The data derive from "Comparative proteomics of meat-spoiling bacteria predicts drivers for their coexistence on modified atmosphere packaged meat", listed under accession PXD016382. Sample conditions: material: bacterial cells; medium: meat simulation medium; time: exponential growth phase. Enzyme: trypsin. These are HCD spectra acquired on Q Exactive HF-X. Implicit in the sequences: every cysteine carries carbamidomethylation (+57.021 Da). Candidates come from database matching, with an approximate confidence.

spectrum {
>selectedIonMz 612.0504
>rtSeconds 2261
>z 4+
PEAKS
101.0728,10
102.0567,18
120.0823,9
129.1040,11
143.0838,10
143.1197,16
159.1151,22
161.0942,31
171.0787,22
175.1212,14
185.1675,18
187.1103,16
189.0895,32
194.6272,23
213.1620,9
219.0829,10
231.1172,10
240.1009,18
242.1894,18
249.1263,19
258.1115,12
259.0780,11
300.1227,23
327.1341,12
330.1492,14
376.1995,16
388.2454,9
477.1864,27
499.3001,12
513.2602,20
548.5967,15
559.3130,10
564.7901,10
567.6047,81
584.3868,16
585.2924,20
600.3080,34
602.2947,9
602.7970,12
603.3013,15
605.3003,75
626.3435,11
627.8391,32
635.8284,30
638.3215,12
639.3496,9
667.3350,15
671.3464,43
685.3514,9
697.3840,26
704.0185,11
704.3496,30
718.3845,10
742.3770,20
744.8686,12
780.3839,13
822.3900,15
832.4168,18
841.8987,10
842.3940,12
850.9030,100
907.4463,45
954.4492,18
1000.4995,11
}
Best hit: TSEQSVIGCNDHTLVTEADGRR
Est. probability: 99%
Competing matches: none found
PTMs: only the fixed ones
Molecular formula: C97H161N33O39S
Precursor mass error: +15.3 ppm
Bond coverage: 12 of 21
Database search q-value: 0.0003
Fragment ions: y15^2+ = 850.9030; y15^3+ = 567.6047; y16^3+ = 605.3003; y16^2+ = 907.4463; y11^2+ = 627.8391; b2 = 189.0895; a2 = 161.0942; b3-H2O = 300.1227; y3^2+ = 194.6272; internal-SV-CO = 159.1151; b2-H2O = 171.0787; y13^2+ = 742.3770; internal-EQ-H2O = 240.1009; imm E = 102.0567; internal-VI-CO = 185.1675; internal-SV = 187.1103; y14^2+ = 822.3900; y14^3+ = 548.5967; y18^3+ = 667.3350; y1 = 175.1212; y15-NH3^2+ = 842.3940; internal-EQ = 258.1115; y17^3+ = 638.3215; y18^2+ = 1000.4995; imm Q = 101.0728; y10^2+ = 559.3130; y15-H2O^2+ = 841.8987; y12^2+ = 685.3514; y3 = 388.2454; internal-VI = 213.1620
Another precursor seems to contribute: EFAM[Oxidation]AAAM[Oxidation]NGIALHGGSR, 3+, precursor 612.63. Ions: y4 = 376.1995; y5 = 513.2602; y6 = 626.3435; y7 = 697.3840